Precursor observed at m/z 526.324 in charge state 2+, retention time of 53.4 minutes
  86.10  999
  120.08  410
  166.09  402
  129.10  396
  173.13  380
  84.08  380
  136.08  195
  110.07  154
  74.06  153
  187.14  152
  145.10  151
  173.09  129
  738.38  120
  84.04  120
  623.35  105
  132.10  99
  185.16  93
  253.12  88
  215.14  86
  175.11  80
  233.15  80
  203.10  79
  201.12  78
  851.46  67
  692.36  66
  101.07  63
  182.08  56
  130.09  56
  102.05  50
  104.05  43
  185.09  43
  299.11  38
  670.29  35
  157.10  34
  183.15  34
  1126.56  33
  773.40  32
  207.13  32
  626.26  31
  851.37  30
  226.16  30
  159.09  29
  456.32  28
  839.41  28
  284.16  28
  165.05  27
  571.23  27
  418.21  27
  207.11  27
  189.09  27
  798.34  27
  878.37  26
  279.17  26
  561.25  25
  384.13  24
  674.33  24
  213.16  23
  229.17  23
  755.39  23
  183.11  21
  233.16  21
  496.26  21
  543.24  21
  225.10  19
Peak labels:
86.10,L/I immonium
84.08,K-NH3 immonium
136.08,Y immonium
74.06,T immonium
187.14,a2
132.10,y1
215.14,b2
233.15,y2
456.32,b4
Putative peptide: ITKIIYSTL
Confidence: very likely
Runners-up: none close
Mods: none
Molecular formula: C50H86N10O14
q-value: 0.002
Taxon: Homo sapiens
Observed mass: 1050.633 Da
Order not fixed by the main ion series: I1-T2, K3-I4, I5-S7

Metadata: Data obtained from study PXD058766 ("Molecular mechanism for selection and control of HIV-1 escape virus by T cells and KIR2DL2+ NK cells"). The study's record names Homo sapiens and Human immunodeficiency virus 1. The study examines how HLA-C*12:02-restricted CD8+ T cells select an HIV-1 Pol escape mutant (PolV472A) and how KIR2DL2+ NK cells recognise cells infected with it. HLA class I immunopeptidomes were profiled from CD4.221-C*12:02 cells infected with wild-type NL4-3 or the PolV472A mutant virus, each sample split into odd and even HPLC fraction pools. Sample conditions: strain: CD4.221-C*12:02; material: B lymphoblastoid cells; treatment: HIV-1 NL4-3 PolV472A infection; genotype: virus Pol V472A mutant; time: 3 days post infection; extract: HLA class I peptides (W6/32 immunoprecipitation); fraction: even fraction pool. The peptides went into the measurement without being digested by a protease. The instrument used was Q Exactive HF.